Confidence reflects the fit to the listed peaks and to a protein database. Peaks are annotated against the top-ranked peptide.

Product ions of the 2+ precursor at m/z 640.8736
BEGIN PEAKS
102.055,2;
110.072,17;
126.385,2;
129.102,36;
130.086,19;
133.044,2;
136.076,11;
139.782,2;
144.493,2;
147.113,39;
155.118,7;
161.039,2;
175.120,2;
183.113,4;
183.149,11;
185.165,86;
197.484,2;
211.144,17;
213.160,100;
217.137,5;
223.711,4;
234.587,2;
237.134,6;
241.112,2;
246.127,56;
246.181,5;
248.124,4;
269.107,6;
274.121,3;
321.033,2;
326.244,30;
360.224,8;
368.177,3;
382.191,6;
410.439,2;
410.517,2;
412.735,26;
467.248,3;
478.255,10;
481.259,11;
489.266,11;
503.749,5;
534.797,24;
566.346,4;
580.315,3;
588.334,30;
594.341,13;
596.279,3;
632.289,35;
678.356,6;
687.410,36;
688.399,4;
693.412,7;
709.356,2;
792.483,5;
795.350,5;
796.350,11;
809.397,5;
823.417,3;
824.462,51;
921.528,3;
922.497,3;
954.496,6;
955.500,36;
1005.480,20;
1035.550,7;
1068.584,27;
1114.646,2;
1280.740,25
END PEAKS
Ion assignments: immonium E 102.055, immonium H 110.072, y(1)-18 129.102, y(1)-17 130.086, y(1) 147.113, a(2) 185.165, b(2) 213.160, HV internal 237.134, MH-28 internal 241.112, y(2) 246.181, MH internal 269.107, b(3) 326.244, y(3) 360.224, MHV internal 368.177, IMH internal 382.191, y(7)^2 412.735, y(8)^2 478.255, VIMH internal 481.259, y(4) 489.266, y(9)^2 534.797, a(5) 566.346, y(5) 588.334, b(5) 594.341, y(6) 687.410, b(6) 693.412, b(7) 792.483, y(7) 824.462, b(8) 921.528, y(8) 955.500, y(9) 1068.584, p 1280.740
Possible identities:
* LVIMHVVENVK: secure
PTMs: none; Monoisotopic mass: 1279.7322 Da; Share of listed intensity explained: 72%; Species: Nitrososphaera viennensis; Precursor neutral mass: 1279.733 Da

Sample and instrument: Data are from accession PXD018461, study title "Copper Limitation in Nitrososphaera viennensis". The origin of the sample is Nitrososphaera viennensis EN76. Sample conditions: strain: EN76; material: cells; treatment: copper limitation (TETA chelator); time: 13 days; extract: TRIzol protein extract. Enzymatic digestion was performed using trypsin. What were the spectra measured on? Q Exactive Plus. The peak lists were processed by MaxQuant, which moves fragments of known charge to their 1+ m/z.